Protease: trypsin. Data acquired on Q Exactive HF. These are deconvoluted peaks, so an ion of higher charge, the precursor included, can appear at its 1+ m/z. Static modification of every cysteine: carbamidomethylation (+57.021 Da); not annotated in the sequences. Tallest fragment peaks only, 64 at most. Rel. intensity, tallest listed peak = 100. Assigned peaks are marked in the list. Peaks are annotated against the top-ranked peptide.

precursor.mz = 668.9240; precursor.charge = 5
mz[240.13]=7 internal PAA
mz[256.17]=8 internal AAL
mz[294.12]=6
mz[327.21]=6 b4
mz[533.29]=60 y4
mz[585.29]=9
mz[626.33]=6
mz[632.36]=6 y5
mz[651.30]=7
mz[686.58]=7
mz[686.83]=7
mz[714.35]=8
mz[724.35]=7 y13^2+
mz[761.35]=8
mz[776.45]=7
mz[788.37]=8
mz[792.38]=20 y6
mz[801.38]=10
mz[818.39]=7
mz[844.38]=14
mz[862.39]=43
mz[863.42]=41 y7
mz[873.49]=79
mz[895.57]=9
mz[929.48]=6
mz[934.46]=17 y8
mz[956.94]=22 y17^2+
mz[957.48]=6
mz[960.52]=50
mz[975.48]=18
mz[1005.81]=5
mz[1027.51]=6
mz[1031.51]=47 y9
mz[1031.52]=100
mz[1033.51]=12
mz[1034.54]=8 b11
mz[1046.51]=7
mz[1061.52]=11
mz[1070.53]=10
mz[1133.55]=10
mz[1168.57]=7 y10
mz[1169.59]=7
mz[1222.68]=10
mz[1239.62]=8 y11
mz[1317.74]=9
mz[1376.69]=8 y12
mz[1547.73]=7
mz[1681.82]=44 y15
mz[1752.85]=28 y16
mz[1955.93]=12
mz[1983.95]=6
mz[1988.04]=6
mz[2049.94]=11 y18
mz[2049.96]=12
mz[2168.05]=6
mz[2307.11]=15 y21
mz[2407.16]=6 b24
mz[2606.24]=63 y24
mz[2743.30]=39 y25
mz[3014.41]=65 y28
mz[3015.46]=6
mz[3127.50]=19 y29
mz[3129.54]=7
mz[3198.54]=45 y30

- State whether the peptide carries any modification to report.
  None to report.

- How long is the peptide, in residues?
  Peptide length = 32 residues.

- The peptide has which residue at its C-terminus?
  Arginine (R)

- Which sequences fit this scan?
  AAALAEAHGLEVSAHCAPHAHAHPAACVPNFR [99%]

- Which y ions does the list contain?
  y4, y5, y6, y7, y8, y9, y10, y11, y12, y13, y15, y16, y17, y18, y21, y24, y25, y28, y29 and y30.

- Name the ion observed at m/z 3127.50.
  The peak at m/z 3127.50 comes from y29, that is, the last 29 residues (LAEAHGLEVSAHCAPHAHAHPAACVPNFR), charge 1+.

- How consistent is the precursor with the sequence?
  With a calculated m/z of 668.9251, the error comes to -1.6 ppm.

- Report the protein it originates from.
  Mandelate racemase (mdlA, A0ABY3YWK1), residues 280 to 311.